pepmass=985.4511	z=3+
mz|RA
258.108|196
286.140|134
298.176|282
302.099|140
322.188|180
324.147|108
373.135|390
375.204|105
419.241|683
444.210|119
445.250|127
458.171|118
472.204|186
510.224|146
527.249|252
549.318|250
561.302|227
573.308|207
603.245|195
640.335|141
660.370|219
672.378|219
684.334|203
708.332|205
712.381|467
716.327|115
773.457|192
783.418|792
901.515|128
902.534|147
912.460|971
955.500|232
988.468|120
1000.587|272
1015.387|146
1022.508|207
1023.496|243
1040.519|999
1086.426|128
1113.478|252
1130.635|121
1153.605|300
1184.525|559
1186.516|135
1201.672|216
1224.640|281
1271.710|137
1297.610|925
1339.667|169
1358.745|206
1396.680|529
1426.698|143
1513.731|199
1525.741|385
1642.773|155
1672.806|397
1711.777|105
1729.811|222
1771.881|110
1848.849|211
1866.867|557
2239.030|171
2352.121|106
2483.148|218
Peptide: ADADVMIWWHSESSDALQEAYNLFR (high, 99%)
Mods: none; Calculated mass: 2953.3341 Da; Error: -0.9 ppm; Intensity explained: 53%; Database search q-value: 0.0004; Observed mass: 2953.331 Da; Residues the ladder does not order: A1-A3, N22-L23, F24-R25
Fragment assignments:
258.11,b3
286.14,internal-ADV
302.10,internal-DAD
322.19,y2
324.15,internal-WH
373.14,b4
375.20,internal-NLF
444.21,a5
472.20,b5
510.22,internal-WWH
549.32,y4
603.25,b6
712.38,y5
716.33,b7
783.42,y6
912.46,y7
1022.51,y8-H2O
1023.50,y8-NH3
1040.52,y8
1113.48,b20-NH3^2+
1153.61,y9
1224.64,y10
1339.67,y11
1426.70,y12
1513.73,y13
1642.77,y14
1729.81,y15
1848.85,y16-H2O
1866.87,y16
2239.03,y18
2352.12,y19
2483.15,y20

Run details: Origin (species): Streptomyces rimosus subsp. rimosus. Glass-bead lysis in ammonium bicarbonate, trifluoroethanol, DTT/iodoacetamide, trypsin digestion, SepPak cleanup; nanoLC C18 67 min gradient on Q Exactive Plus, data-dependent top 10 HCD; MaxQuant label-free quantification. The peptides come from proteins digested with trypsin. These are deconvoluted peaks, so an ion of higher charge, the precursor included, can appear at its 1+ m/z.